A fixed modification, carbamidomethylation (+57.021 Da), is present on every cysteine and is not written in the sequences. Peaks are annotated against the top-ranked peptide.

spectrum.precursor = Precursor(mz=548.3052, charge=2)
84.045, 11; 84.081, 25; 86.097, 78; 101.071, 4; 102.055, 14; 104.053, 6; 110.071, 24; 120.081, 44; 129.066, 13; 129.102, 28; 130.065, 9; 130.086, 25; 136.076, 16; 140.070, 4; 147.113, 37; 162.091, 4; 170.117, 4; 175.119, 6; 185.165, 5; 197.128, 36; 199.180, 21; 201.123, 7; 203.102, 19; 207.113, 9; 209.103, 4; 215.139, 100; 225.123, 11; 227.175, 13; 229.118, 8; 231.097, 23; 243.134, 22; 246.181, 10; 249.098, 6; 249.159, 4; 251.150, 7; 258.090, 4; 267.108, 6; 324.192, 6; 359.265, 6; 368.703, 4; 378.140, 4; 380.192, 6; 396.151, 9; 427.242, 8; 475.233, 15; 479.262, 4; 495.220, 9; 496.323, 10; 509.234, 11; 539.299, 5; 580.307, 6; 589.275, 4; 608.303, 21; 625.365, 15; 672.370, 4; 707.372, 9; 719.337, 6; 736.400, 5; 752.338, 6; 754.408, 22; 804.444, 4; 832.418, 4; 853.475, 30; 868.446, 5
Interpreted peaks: y1 +K (147.113); y2 +V (246.181); y3 +L (359.265); y4 +H (496.323); y5 +E (625.365); y6 +E (754.408); y7 +V (853.475); y7++ (427.242); b2 +EI (243.134); y1-H2O (129.102); y1-NH3 (130.086); y6-H2O (736.400); y6-H2O++ (368.703); b2-H2O (225.123); b3-H2O (324.192); b6-H2O (719.337); b7-H2O (832.418); a1 (102.055); a2 (215.139); precursor-H2O++ (539.299); int. VE-CO (201.123); int. VE (229.118); int. EH-H2O (249.098); int. HL (251.150); int. EH (267.108); int. EEH-H2O (378.140); int. EHL (380.192); int. EEH (396.151); int. EHLV (479.262); int. VEEH (495.220); int. EEHL (509.234); immonium E-H2O (84.045); immonium K-NH3 (84.081); immonium L/I (86.097); immonium H (110.071)
Peptide: EIVEEHLVK, 0.99
Mods: none
Molecular formula: C49H82N12O16
Monoisotopic mass: 1094.5972 Da
Mass error: -1.2 ppm
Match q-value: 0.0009
Order taken from the database: E1-I2

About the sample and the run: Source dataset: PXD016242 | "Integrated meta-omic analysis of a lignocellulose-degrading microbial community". Experimental condition: organism: SEM1b microbial consortium (Ruminiclostridium thermocellum, Coprothermobacter proteolyticus, Methanothermobacter thermautotrophicus and others); material: cells from culture; medium: spruce cellulose medium; time: 13 h. Digestion: trypsin. Fragmentation was carried out by HCD, with Q Exactive as the instrument.